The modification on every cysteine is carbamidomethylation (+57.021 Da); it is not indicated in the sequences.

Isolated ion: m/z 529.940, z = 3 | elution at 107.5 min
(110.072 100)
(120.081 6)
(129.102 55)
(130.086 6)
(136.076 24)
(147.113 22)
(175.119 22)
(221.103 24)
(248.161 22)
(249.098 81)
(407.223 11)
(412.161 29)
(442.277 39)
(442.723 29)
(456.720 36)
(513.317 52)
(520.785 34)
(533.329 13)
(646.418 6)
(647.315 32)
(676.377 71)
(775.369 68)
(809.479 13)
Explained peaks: H immonium = 110.072, F immonium = 120.081, Y immonium = 136.076, y1 = 175.119, y7^2+ = 407.223, y4 = 442.277, b8^2+ = 456.720, y5 = 513.317, b5 = 647.315, y6 = 676.377, b7 = 775.369
First choice: RDFLDAGHYAPVAR
How sure: 90%
Monoisotopic mass: 1586.7954 Da | Backbone bonds with an ion: 6 of 13 | Source protein: 23S rRNA m1G745 methyltransferase (rlmAA, Q88MP6) | Residues: 58-71 | Neutral mass: 1586.798 Da | Stretches of unproven order: R1-D5, A6-G7, P11-A13

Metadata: The sample was taken from Pseudomonas putida KT2440. The peptides come from proteins digested with trypsin. Source instrument: LTQ Orbitrap XL.